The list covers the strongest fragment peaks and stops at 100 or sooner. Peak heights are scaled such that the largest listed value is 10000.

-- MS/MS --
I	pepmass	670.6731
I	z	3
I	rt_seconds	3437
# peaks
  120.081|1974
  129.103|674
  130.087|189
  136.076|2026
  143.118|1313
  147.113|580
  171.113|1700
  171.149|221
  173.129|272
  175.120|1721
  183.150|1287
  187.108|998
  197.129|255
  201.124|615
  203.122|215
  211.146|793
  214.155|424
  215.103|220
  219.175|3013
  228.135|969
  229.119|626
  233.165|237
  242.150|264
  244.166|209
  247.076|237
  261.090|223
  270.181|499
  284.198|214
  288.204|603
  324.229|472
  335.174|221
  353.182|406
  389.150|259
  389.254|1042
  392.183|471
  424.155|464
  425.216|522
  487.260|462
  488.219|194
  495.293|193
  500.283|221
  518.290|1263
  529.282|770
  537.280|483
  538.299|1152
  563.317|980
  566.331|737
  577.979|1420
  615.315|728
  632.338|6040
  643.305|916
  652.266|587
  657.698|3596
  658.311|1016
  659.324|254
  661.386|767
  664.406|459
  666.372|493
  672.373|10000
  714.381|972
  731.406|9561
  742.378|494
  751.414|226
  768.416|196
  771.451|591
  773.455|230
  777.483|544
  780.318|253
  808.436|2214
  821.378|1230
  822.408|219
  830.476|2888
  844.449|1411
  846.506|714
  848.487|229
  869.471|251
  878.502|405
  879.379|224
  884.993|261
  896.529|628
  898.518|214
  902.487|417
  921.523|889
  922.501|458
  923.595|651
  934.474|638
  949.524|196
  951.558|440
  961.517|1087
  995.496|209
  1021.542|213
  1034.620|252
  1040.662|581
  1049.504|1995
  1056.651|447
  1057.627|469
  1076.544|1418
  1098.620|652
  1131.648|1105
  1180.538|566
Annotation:
Y immonium	136.076
a2	143.118
b2	171.113
y1	175.120
int. LD-CO	201.124
int. VQ	228.135
int. LD	229.119
int. DM	247.076
int. ME	261.090
b3	270.181
y2	288.204
int. QME	389.150
y3	389.254
int. YLD	392.183
int. MEY	424.155
int. VQME	488.219
y4-H2O	500.283
y4	518.290
b5	529.282
y5-NH3	615.315
y5	632.338
y6-NH3	714.381
y6	731.406
y7	830.476
b8	934.474
y8	961.517
b9	1049.504
y9	1076.544
b10	1180.538
Best candidate: AVVQMEYLDMVVNETLR
Posterior probability: 0.99
Precursor mass error: +0.6 ppm; Intensity explained: 43%; Protein: Cytochrome P450 3A5 (CYP3A5, P20815); Protein's organism: Homo sapiens; Precursor neutral mass: 2008.997 Da; Order not fixed by the main ion series: A1-V2, Q4-M5, E6-L8

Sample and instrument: Source organism: Homo sapiens. The fragmentation method was HCD.